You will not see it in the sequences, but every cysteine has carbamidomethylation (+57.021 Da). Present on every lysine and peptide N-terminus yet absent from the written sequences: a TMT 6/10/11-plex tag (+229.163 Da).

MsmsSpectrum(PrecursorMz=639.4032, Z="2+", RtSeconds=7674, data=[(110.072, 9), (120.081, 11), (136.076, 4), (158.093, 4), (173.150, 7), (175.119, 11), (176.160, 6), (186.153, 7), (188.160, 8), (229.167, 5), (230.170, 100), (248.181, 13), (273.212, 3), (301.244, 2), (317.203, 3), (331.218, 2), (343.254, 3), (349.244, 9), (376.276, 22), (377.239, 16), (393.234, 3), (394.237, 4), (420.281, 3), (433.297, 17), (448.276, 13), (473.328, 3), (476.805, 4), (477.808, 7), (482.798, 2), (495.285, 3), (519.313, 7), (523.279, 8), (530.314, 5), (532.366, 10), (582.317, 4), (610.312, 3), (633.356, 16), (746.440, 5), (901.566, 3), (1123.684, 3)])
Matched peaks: 376.276 y1 +K, 433.297 y2 +G, 532.366 y3 +V, 901.566 y7, 377.239 b1 +F, 448.276 b2 +A, 519.313 b3 +A, 633.356 b4 +N, 746.440 b5 +I, 349.244 a1, 420.281 a2, 120.081 imm(F), 230.170 tag ion
Candidate peptides:
- FAANIVGK - 99%
Calculated mass: 1276.7909 Da
Share of listed intensity explained: 63%
Backbone bonds with an ion: 7 of 7
Neutral mass: 1276.792 Da
Order not shown by the fragments: none

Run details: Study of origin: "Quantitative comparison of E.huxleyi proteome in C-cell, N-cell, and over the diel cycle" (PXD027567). Source organism: Emiliania huxleyi. The digest was prepared with trypsin. Note that the data were acquired on Q Exactive HF with HCD fragmentation.